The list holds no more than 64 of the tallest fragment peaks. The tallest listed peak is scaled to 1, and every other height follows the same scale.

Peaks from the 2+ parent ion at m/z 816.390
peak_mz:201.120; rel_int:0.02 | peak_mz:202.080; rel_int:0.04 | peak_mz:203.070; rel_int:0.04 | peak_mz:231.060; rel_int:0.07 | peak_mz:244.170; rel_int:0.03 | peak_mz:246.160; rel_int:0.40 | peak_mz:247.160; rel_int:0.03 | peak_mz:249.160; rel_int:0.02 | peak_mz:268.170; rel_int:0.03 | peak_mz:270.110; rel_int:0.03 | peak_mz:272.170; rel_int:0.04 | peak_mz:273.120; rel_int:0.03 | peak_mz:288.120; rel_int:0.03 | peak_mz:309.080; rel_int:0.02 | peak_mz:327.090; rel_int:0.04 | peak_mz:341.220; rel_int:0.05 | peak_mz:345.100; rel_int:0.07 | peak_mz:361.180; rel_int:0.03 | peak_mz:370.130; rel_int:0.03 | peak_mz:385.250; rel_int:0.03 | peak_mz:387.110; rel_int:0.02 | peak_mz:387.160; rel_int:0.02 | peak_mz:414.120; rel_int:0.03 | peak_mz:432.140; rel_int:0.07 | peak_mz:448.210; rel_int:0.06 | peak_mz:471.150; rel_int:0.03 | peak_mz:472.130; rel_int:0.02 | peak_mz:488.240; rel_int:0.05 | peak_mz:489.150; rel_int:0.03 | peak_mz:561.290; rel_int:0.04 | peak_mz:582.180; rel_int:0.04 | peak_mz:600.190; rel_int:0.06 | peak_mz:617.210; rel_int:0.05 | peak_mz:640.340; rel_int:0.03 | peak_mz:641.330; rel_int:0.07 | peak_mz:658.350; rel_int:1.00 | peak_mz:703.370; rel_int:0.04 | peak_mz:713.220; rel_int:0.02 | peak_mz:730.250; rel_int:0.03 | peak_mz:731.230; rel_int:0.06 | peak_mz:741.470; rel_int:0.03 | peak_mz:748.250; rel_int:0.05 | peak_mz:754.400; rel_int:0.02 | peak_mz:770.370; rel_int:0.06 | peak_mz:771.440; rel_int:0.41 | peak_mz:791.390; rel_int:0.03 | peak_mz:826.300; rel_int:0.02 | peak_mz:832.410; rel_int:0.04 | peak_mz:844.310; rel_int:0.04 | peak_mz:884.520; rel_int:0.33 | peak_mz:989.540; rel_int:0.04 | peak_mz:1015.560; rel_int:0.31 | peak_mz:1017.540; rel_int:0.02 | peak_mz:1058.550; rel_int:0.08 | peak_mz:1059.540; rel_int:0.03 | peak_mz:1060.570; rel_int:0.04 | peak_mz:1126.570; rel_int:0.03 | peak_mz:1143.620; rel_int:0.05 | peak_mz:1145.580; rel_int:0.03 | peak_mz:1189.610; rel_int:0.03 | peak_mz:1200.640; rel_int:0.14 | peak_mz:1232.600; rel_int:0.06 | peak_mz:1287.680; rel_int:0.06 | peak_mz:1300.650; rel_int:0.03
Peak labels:
y2 +AR 246.160
y3 +D 361.180
y4 +S 448.210
y5 +L 561.290
y6 +P 658.350
y7 +L 771.440
y8 +L 884.520
y9 +M 1015.560
y10 +Q 1143.620
y11 +G 1200.640
y12 +S 1287.680
b2 +DD 231.060
b3 +N 345.100
b4 +S 432.140
b5 +G 489.150
b6 +Q 617.210
b7 +M 748.250
y6-H2O 640.340
y6-NH3 641.330
y7-NH3 754.400
b3-H2O 327.090
b4-H2O 414.120
b5-H2O 471.150
b5-NH3 472.130
b6-NH3 600.190
b7-H2O 730.250
b7-NH3 731.230
b8-NH3 844.310
a2 203.070
int NS 202.080
int SGQ 273.120
int NSGQ 387.160
First choice: DDNSGQMLLPLSDAR
Confidence: 99%
Modifications: none
Molecular formula: C66H110N20O26S
Monoisotopic mass: 1630.7621 Da
Matched intensity: 77%
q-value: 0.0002
Organism: Rattus norvegicus
Neutral mass: 1630.765 Da

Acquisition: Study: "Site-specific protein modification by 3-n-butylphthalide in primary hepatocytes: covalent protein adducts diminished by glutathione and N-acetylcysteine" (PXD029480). Organism: Rattus norvegicus. Enzyme: trypsin. What were the spectra measured on? Q Exactive HF-X.